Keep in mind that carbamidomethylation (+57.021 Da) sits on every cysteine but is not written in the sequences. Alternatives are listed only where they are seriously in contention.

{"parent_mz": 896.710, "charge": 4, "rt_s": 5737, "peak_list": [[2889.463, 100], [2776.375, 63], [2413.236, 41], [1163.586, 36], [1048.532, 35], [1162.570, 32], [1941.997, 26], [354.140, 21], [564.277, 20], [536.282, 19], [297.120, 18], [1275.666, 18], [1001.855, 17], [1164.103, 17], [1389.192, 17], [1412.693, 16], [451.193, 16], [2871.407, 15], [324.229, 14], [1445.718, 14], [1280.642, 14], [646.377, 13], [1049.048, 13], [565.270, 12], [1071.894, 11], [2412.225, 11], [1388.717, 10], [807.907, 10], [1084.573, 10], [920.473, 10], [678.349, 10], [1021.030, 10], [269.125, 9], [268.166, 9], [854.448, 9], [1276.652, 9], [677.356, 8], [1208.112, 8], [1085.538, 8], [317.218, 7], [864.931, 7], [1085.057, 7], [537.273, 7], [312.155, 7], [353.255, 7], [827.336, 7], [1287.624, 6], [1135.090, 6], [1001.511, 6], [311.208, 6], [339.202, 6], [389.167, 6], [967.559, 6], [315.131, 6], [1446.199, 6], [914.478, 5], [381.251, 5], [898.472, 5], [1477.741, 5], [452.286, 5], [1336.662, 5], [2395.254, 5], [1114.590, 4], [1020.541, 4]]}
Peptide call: ENAGPLILSEFSGTAGSLKDAIHINPW(kyn)DLTDVAK (0.85); else anything else (0.15)
PTMs: oxidation to kynurenine on W27
Formula: C159H251N41O53
Theoretical neutral mass: 3582.8206 Da
Matched intensity: 69%
Protein: Trehalose-6-phosphate phosphatase (SMACR_07606, A0A8S9A197)
Position in protein: 617-650
Annotation:
m/z 2889.463: y27
m/z 2776.375: y26
m/z 2413.236: y23
m/z 1163.586: y22²⁺
m/z 1048.532: y9
m/z 1162.570: y10
m/z 354.140: b4-H2O
m/z 564.277: b6-H2O
m/z 297.120: b3-H2O
m/z 1275.666: y11
m/z 1412.693: y12
m/z 451.193: b5-H2O
m/z 2871.407: y27-H2O
m/z 324.229: internal-PLI
m/z 1280.642: y24²⁺
m/z 646.377: y6
m/z 1049.048: y19²⁺
m/z 565.270: b6-NH3
m/z 1388.717: y26²⁺
m/z 1084.573: y20²⁺
m/z 920.473: y16²⁺
m/z 678.349: b7-NH3
m/z 1021.030: b21-H2O²⁺
m/z 268.166: internal-GPL
m/z 677.356: b7-H2O
m/z 317.218: y3
m/z 1135.090: y21²⁺
m/z 1001.511: y28³⁺
m/z 339.202: internal-AGPL
m/z 315.131: b3
m/z 381.251: internal-GPLI
m/z 1336.662: y25-NH3²⁺
m/z 2395.254: y23-H2O
m/z 1020.541: y18²⁺

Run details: The sample analysed here came from Sordaria macrospora. Sample details: strain: R19027 (wild type); genotype: wild type; genome: PRJNA391581; material: mycelium; time: 7 days; medium: BMM liquid medium; method: trypsin digestion, pH 8. The digesting enzyme was trypsin.